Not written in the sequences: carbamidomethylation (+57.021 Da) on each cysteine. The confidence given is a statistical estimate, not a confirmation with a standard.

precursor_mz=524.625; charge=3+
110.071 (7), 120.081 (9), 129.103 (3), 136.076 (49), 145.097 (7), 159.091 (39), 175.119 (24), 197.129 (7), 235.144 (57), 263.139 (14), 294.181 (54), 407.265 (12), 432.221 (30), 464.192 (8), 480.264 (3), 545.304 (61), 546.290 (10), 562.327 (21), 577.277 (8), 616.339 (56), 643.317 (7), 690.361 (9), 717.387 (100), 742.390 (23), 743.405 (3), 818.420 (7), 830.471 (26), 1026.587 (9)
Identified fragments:
y1 +R	175.119
y3 +QE	432.221
y4 +L	545.304
y5 +A	616.339
y6 +T	717.387
y7 +I	830.471
y9 +PV	1026.587
y10 2+ +P	562.327
b2 +YV	263.139
b5 +WPP	643.317
b6 +V	742.390
a2	235.144
int. PV	197.129
int. PPV	294.181
int. PPVI	407.265
Imm-Y	136.076
Imm-W	159.091
Sequence: YVWPPVITALQER, probability 0.99
Modified residues: none | Formula: C75H114N18O19 | Calculated monoisotopic mass: 1570.8508 Da | Intensity explained: 89% | Backbone bonds with an ion: 10 of 12 | Organism: Pseudomonas putida | Measured neutral mass: 1570.853 Da | Stretches of unproven order: Y1-V2, Q11-E12
Likely co-fragmented peptide: GATGENLLQLLECR (3+), giving y3 464.192, y4 577.277, y5 690.361, y6 818.420

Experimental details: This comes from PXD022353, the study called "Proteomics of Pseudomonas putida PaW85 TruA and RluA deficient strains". The material is from Pseudomonas putida KT2440. Experimental condition: strain: PaW85 (KT2440 isogenic); material: whole cells; genotype: wild type; medium: M9 glucose + casamino acids; time: mid-log phase. Proteins were digested with trypsin. Instrument = LTQ Orbitrap XL.